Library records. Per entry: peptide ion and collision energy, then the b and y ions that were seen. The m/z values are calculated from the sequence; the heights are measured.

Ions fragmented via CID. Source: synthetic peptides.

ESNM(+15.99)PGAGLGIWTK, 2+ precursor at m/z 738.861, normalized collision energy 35
248.160 | 4 [y2+]
331.125 | 2 [b3+]
434.240 | 27 [y3+]
451.758 | 2 [y9++]
478.160 | 8 [b4+]
500.285 | 2 [y10++]
547.324 | 4 [y4+]
573.802 | 8 [y11++]
575.213 | 2 [b5+]
604.345 | 23 [y5+]
630.824 | 6 [y12++]
632.234 | 6 [b6+]
674.340 | 5 [y13++]
703.272 | 8 [b7+]
717.429 | 11 [y6+]
760.293 | 2 [b8+]
774.451 | 38 [y7+]
845.488 | 6 [y8+]
873.377 | 3 [b9+]
902.509 | 6 [y9+]
930.399 | 2 [b10+]
999.562 | 100 [y10+]
1043.483 | 8 [b11+]
1146.598 | 2 [y11+]
1229.562 | 3 [b12+]
1330.610 | 4 [b13+]

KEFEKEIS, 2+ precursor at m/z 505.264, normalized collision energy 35
219.134 | 5 [y2+]
258.145 | 6 [b2+]
331.679 | 3 [b5++]
348.177 | 1 [y3+]
396.200 | 12 [b6++]
405.213 | 7 [b3+]
441.216 | 1 [y7++]
452.742 | 100 [b7++]
476.271 | 7 [y4+]
534.256 | 14 [b4+]
605.314 | 3 [y5+]
662.351 | 14 [b5+]
752.383 | 19 [y6+]
791.393 | 13 [b6+]
881.425 | 25 [y7+]
904.477 | 3 [b7+]

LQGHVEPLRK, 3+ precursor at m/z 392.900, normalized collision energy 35
147.113 | 2 [y1+]
208.653 | 2 [y3++]
242.150 | 15 [b2+]
257.179 | 20 [y4++]
332.674 | 22 [b6++]
371.235 | 13 [y6++]
381.201 | 89 [b7++]
416.298 | 2 [y3+]
436.230 | 6 [b4+]
437.743 | 2 [b8++]
439.764 | 4 [y7++]
468.275 | 100 [y8++]
513.351 | 30 [y4+]
515.793 | 6 [b9++]
532.304 | 72 [y9++]
535.299 | 4 [b5+]
642.393 | 6 [y5+]
664.341 | 6 [b6+]
741.462 | 4 [y6+]

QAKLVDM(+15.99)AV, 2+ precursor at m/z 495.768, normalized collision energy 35
189.123 | 9 [y2+]
200.103 | 3 [b2+]
328.198 | 3 [b3+]
336.159 | 13 [y3+]
396.220 | 15 [y7++]
401.710 | 9 [b7++]
431.739 | 3 [y8++]
437.229 | 100 [b8++]
441.282 | 4 [b4+]
451.186 | 52 [y4+]
540.350 | 20 [b5+]
550.254 | 6 [y5+]
655.377 | 4 [b6+]
663.338 | 8 [y6+]
791.433 | 9 [y7+]
802.413 | 9 [b7+]
873.450 | 11 [b8+]

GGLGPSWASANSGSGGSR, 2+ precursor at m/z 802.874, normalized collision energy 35
262.151 | 2 [y2+]
285.156 | 5 [b4+]
319.172 | 3 [y3+]
376.194 | 10 [y4+]
382.208 | 3 [b5+]
396.683 | 1 [y9++]
463.226 | 7 [y5+]
469.241 | 7 [b6+]
520.247 | 23 [y6+]
568.758 | 4 [y12++]
607.279 | 27 [y7+]
612.274 | 3 [y13++]
655.320 | 19 [b7+]
660.800 | 68 [y14++]
689.311 | 72 [y15++]
721.322 | 38 [y8+]
726.357 | 18 [b8+]
745.853 | 29 [y16++]
774.363 | 6 [y17++]
792.359 | 23 [y9+]
813.389 | 2 [b9+]
879.391 | 92 [y10+]
884.426 | 7 [b10+]
950.429 | 100 [y11+]
998.469 | 5 [b11+]
1085.501 | 6 [b12+]
1136.508 | 27 [y12+]
1142.522 | 3 [b13+]
1223.540 | 8 [y13+]
1229.555 | 7 [b14+]
1286.576 | 2 [b15+]
1320.593 | 15 [y14+]
1343.597 | 1 [b16+]
1377.614 | 6 [y15+]
1430.630 | 2 [b17+]

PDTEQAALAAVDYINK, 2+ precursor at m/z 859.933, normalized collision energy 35
261.156 | 4 [y2+]
314.135 | 5 [b3+]
374.240 | 6 [y3+]
443.177 | 10 [b4+]
537.303 | 26 [y4+]
571.236 | 15 [b5+]
642.273 | 17 [b6+]
652.330 | 36 [y5+]
713.310 | 21 [b7+]
751.398 | 36 [y6+]
753.894 | 2 [y14++]
822.436 | 74 [y7+]
826.394 | 31 [b8+]
893.473 | 100 [y8+]
897.431 | 35 [b9+]
968.468 | 24 [b10+]
1006.557 | 65 [y9+]
1067.537 | 20 [b11+]
1077.594 | 66 [y10+]
1148.631 | 42 [y11+]
1182.564 | 15 [b12+]
1276.690 | 21 [y12+]
1345.627 | 6 [b13+]
1405.732 | 5 [y13+]
1458.711 | 7 [b14+]
1506.780 | 6 [y14+]
1572.754 | 3 [b15+]

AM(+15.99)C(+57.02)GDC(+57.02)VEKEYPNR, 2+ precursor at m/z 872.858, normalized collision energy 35
289.162 | 2 [y2+]
379.110 | 4 [b3+]
386.215 | 48 [y3+]
468.233 | 2 [y7++]
534.201 | 1 [b9++]
549.278 | 100 [y4+]
551.159 | 15 [b5+]
597.782 | 10 [y9++]
598.723 | 3 [b10++]
655.296 | 3 [y10++]
678.321 | 37 [y5+]
680.254 | 2 [b11++]
683.806 | 8 [y11++]
711.190 | 4 [b6+]
763.822 | 62 [y12++]
785.802 | 3 [b13++]
806.416 | 48 [y6+]
810.258 | 13 [b7+]
837.339 | 17 [y13++]
935.458 | 35 [y7+]
939.300 | 13 [b8+]
1034.526 | 14 [y8+]
1067.396 | 5 [b9+]
1194.557 | 53 [y9+]
1196.438 | 41 [b10+]
1309.584 | 5 [y10+]
1359.501 | 28 [b11+]
1366.606 | 15 [y11+]
1456.554 | 1 [b12+]
1526.636 | 13 [y12+]
1570.597 | 3 [b13+]